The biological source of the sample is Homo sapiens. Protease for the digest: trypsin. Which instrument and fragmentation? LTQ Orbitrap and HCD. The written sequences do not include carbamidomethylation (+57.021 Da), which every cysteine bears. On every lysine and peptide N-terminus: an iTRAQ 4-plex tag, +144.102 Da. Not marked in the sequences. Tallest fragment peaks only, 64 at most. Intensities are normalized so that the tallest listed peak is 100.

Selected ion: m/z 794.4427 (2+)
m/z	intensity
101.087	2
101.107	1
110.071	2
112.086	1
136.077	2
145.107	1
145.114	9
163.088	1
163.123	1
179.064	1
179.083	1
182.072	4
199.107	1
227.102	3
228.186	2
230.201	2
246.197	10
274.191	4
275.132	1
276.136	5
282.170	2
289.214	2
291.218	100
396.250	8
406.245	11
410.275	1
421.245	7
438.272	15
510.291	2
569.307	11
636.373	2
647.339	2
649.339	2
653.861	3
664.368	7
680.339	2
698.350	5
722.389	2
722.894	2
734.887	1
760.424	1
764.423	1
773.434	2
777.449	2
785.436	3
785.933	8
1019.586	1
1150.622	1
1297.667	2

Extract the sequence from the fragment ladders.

The precursor is at m/z 794.4427, its charge is 2+, and its neutral mass is 1586.871 Da.

y series, C-terminal end first, starting from the mass of water plus a proton (19.018):
y1 291.218: +272.200 = K(+144.10)
y2 406.245: +115.027 = D
y3 569.307: +163.062 = Y
y4 698.350: +129.043 = E
y 1150.622: +452.272 = a stretch that the mass alone does not identify
Interval from the last y ion to the full peptide (MH+): 437.26 = a gap (could be H + R, after taking off the terminal +144.10, in either order)

Starting from a proton (1.007), the b series reads from the N-terminus:
b1 282.170: +281.163 = H with the terminal +144.10
b2 438.272: +156.102 = R
b4 664.368: +226.096 = a gap (could be E + P, in either order)
b5 777.449: +113.081 = L/I
b7 1019.586: +242.137 = a gap (could be E + L/I, in either order)
b9 1297.667: +278.081 = a gap (could be D + Y, or M + M(+15.99), in either order)
Taking water and the last b ion from MH+ leaves 272.20 = K(+144.10)

Joining the ladders at b 777.449 and y 698.350: 113.09 = L/I

These steps get as far as HR(226.096 Da)LLEYDK, leaving the gaps open. Mass does not tell L from I, so L stands for either.

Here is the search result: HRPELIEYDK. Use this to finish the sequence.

PE accounts for the 226.096 gap (calc. 226.095).
Peptide mass: 1586.866 Da (calculated).

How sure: 0.99
Fragment assignments:
- y1, 291.218
- y2, 406.245
- y3, 569.307
- y4, 698.350
- y8, 1150.622
- y9²⁺, 653.861
- b1, 282.170
- b2, 438.272
- b4, 664.368
- b5, 777.449
- b7, 1019.586
- b7²⁺, 510.291
- b9, 1297.667
- b9²⁺, 649.339
- y1-NH3, 274.191
- y4-H2O, 680.339
- b2-NH3, 421.245
- b4-NH3, 647.339
- b5-NH3, 760.424
- a2, 410.275
- a4, 636.373
- prec-H2O²⁺, 785.436
- prec-NH3²⁺, 785.933
- int PE-CO, 199.107
- int PE, 227.102
- H immonium, 110.071
- R-NH3 immonium, 112.086
- Y immonium, 136.077